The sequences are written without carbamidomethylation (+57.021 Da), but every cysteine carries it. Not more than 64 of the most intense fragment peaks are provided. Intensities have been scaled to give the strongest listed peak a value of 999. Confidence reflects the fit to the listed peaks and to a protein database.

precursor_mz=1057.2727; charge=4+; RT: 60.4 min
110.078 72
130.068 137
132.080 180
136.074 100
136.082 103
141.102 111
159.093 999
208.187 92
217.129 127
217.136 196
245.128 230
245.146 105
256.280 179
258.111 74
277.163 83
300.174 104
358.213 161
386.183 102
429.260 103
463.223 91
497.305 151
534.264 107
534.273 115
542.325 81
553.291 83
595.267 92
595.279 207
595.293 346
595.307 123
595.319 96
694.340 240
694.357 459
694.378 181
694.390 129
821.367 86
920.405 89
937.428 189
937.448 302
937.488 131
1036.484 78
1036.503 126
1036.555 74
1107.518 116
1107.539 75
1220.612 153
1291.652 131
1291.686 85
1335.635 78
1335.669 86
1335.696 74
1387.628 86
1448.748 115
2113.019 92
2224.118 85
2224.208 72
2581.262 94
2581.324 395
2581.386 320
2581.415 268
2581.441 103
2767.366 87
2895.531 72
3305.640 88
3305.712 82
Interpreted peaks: 595.29 y5, 694.36 y6, 937.45 y9, 1036.50 y10, 1107.54 y11, 1335.67 y13, 1448.75 y14, 1291.69 y24^2, 534.27 b4, 920.41 b7, 1387.63 b12, 358.21 internal PFI, 386.18 internal WAQ, 136.07 Y immonium, 159.09 W immonium
Candidates, best first: {"YLWAQEEPANQGAWPFIALNLIDHLDLAVGADVPHGER": "90%"}
Formula: C194H285N51O56
Calculated mass: 4225.1021 Da
Error: -9.6 ppm
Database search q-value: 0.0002
Observed mass: 4225.062 Da

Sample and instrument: This one is from Streptomyces globisporus. Mycelium sonicated in ammonium bicarbonate, TCA/acetone precipitation, DTT reduction, iodoacetamide alkylation, trypsin/LysC digestion; microflow C18 LC (90 min gradient) on a TripleTOF 5600, positive ESI, data-dependent acquisition. The sample: material: mycelium; setting: rhizosphere isolate of wild medicinal plants; medium: ISP-4 broth; time: 3 days growth; extract: intracellular proteins, tryptic digest. Digestion: trypsin. Spectra from TripleTOF 5600.